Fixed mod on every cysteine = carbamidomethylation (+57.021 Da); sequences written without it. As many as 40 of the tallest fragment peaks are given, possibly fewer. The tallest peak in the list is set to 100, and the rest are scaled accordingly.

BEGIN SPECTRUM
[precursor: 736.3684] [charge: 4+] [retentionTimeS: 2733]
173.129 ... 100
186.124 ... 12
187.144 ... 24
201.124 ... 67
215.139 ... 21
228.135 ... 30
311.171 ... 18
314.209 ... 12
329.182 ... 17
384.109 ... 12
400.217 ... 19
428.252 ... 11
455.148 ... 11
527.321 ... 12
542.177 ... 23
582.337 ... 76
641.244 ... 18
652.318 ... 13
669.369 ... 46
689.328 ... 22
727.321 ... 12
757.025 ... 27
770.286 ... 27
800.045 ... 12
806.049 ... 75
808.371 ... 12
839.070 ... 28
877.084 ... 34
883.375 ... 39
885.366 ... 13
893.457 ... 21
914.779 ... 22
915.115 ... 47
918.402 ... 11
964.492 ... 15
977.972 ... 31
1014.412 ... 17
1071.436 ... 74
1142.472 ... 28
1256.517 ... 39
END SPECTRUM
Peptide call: SLLNVFADQPNKSDATNYASHSPPVNR, probability 0.90
Chemical formula: C127H196N38O43
Precursor error: +4.3 ppm
Cleavages seen: 11 of 26
Source protein: AMSH-like protease (STAMBPL1, Q96FJ0)
Precursor neutral mass: 2941.444 Da
Labelled peaks: {"a2": 173.129, "y5": 582.337, "y22+++": 806.049, "b2": 201.124, "y25+++ M+1": 915.115, "y6": 669.369, "y24+++": 877.084, "y18++": 977.972, "internal LN": 228.135, "y23+++": 839.070, "y21+++": 757.025, "y25+++": 914.779, "y8": 893.457, "internal PVN": 311.171, "y9": 964.492, "y18+++": 652.318, "y15++": 808.371, "b3": 314.209, "b5": 527.321, "b4": 428.252}

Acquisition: organism=Homo sapiens. MS2 fragmentation method: HCD.